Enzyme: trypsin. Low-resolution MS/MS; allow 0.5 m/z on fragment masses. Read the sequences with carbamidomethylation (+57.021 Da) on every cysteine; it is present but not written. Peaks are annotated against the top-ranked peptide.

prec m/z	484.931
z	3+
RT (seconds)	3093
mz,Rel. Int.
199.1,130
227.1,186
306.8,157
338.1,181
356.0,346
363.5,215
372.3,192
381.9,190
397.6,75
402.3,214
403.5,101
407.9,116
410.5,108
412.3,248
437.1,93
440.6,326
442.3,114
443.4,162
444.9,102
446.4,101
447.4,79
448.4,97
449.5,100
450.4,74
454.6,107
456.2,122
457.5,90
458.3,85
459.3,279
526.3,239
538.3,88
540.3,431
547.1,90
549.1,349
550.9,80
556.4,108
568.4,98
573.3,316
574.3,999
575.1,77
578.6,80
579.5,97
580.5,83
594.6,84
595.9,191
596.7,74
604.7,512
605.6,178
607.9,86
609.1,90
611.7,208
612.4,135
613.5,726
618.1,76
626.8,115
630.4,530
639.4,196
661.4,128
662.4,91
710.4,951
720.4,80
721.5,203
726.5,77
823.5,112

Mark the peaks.
402.3 = y4 | 459.3 = y5 | 573.3 = y6 | 630.4 = y7 | 372.3 = y8++ | 407.9 = y9++ | 443.4 = y10++ | 549.1 = y12++ | 568.4 = b5 | 639.4 = b6 | 710.4 = b7 | 356.0 = b7++ | 823.5 = b8 | 412.3 = b8++ | 440.6 = b9++ | 526.3 = b11++ | 556.4 = y6-NH3 | 726.5 = y8-NH3 | 540.3 = a5 or y12-H2O++

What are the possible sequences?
{"ILEPDAALGNGGLGR": "99%"}

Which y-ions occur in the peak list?
y4, y5, y6, y7, y8, y9, y10 and y12.

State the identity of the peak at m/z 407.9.
At m/z 407.9 the ion is y9++, which denotes the last 9 residues (ALGNGGLGR), charge 2+.

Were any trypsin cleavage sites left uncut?
It has none.

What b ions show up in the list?
b5, b6, b7, b8, b9 and b11.